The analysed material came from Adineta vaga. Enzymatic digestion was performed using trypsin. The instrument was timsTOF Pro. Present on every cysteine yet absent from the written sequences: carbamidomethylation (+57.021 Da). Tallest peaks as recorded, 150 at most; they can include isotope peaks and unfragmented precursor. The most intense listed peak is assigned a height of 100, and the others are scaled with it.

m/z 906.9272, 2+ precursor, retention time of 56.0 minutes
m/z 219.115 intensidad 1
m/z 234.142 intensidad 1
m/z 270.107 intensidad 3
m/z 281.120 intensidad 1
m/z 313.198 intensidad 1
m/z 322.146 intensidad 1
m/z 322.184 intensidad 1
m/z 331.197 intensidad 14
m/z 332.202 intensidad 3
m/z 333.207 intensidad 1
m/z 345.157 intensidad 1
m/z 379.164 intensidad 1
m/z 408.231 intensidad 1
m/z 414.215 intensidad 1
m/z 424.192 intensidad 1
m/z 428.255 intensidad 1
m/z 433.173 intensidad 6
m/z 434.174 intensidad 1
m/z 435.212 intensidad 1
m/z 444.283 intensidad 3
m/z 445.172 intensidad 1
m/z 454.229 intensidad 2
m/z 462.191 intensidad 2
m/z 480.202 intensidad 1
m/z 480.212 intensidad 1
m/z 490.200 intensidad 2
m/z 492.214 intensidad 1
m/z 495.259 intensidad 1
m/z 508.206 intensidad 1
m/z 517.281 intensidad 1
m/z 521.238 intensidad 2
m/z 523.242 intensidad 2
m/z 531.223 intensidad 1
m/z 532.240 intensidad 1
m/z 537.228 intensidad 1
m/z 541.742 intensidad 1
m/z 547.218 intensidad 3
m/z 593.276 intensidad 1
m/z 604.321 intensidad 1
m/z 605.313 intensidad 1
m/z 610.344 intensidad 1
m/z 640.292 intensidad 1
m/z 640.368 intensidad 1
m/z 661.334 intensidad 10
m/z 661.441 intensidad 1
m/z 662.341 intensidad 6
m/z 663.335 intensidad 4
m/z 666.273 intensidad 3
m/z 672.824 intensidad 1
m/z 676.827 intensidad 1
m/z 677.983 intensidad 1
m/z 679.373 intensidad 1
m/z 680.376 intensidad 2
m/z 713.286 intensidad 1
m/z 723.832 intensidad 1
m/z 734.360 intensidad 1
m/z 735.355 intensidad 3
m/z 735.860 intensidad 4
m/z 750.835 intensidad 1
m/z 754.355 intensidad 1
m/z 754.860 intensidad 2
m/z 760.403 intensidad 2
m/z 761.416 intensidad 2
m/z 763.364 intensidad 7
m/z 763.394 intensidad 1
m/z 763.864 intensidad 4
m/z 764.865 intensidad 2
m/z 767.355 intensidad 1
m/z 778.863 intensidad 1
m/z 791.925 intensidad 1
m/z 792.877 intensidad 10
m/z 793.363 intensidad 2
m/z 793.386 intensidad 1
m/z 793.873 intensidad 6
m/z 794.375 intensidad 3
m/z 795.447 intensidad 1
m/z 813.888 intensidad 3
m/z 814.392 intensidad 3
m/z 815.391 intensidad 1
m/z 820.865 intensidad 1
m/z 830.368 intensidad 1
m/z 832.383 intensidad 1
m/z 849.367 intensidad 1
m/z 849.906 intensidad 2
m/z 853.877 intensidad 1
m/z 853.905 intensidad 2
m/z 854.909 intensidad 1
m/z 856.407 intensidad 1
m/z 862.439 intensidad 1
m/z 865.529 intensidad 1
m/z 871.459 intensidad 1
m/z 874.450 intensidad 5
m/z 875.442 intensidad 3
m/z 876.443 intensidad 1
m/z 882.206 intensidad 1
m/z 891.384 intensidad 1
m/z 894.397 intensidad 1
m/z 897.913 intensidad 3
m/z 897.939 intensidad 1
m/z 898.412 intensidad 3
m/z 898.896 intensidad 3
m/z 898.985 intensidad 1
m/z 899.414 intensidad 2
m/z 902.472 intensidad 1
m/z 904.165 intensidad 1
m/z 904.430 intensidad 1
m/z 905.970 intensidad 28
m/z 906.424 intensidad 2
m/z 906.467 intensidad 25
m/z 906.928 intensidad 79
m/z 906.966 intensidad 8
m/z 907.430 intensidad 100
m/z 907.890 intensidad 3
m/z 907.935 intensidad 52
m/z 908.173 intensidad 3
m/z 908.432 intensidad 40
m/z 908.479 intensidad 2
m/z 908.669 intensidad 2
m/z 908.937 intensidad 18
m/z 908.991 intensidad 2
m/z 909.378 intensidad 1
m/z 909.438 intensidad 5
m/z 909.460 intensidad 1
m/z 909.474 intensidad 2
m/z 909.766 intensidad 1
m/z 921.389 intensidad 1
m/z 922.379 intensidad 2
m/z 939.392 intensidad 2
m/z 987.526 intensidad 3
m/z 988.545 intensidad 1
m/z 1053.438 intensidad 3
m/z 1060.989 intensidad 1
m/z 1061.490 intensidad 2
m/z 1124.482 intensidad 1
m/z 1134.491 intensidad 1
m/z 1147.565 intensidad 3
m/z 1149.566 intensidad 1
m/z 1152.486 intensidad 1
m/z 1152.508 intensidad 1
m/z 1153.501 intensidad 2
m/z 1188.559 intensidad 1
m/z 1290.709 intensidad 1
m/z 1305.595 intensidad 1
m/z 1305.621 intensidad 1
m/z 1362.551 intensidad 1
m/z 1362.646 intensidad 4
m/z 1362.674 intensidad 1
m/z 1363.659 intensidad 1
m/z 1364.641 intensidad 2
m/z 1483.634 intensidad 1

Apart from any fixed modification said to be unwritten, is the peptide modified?
Yes, the following: deamidation on N1.

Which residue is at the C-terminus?
The residue is lysine (K).

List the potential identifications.
N[+0.9840]ATYGGTCLNVGCIPSK [0.90]

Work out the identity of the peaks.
[(234.142, "y_2"), (331.197, "y_3"), (444.283, "y_4"), (604.321, "y_5"), (661.334, "y_6"), (760.403, "y_7"), (874.450, "y_8"), (987.526, "y_9"), (1147.565, "y_10"), (1305.621, "y_12"), (1362.646, "y_13"), (763.364, "y_14(2+)"), (813.888, "y_15(2+)"), (508.206, "b_5"), (666.273, "b_7"), (939.392, "b_9"), (1053.438, "b_10"), (1152.508, "b_11"), (672.824, "y_13-18(2+)"), (754.355, "y_14-18(2+)"), (754.860, "y_14-17(2+)"), (270.107, "b_3-18"), (433.173, "b_4-18"), (490.200, "b_5-18"), (547.218, "b_6-18"), (921.389, "b_9-18"), (922.379, "b_9-17"), (1134.491, "b_11-18"), (480.212, "a_5"), (897.913, "prec-18(2+)"), (379.164, "internal-TYGG"), (332.202, "y_3 isotope"), (333.207, "y_3 2nd isotope"), (434.174, "b_4-18 isotope"), (662.341, "y_6 isotope"), (763.864, "y_14(2+) isotope"), (814.392, "y_15(2+) isotope"), (898.412, "prec-18(2+) isotope"), (1153.501, "b_11 isotope"), (1363.659, "y_13 isotope")]

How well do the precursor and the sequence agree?
The expected m/z is 906.9164, making the error +11.9 ppm.

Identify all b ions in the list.
b5, b7, b9, b10 and b11.

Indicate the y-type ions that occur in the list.
y2, y3, y4, y5, y6, y7, y8, y9, y10, y12, y13, y14 and y15.